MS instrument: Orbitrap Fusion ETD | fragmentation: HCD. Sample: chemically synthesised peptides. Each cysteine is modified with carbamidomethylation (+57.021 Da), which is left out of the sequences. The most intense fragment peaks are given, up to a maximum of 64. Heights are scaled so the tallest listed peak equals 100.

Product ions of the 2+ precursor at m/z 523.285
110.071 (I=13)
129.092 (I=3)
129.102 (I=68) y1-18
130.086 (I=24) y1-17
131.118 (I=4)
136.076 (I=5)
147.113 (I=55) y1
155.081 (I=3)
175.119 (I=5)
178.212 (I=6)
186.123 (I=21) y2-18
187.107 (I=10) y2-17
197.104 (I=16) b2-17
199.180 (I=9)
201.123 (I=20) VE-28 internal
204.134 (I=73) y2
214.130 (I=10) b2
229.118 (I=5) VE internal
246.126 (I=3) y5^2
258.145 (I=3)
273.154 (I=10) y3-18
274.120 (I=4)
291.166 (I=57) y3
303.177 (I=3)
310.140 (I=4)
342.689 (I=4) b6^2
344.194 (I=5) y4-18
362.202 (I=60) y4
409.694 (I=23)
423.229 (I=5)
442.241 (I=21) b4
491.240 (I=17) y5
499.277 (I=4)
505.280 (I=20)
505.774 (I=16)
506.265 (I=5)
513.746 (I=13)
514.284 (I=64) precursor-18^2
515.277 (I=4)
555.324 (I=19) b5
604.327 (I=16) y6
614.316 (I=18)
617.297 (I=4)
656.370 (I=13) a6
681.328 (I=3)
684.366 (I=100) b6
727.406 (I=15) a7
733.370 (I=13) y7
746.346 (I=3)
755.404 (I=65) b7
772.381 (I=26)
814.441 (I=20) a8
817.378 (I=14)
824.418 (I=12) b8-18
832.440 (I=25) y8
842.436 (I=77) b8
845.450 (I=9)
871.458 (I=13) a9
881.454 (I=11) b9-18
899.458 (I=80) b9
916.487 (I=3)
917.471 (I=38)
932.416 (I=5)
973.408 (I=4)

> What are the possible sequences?
GRVEIEASGK [99%]

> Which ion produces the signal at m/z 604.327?
Assignment for m/z 604.327: y6, i.e. the last 6 residues (IEASGK), charge 1+.

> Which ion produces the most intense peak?
Identity of m/z 684.366: b6 - the first 6 residues (GRVEIE), charge 1+.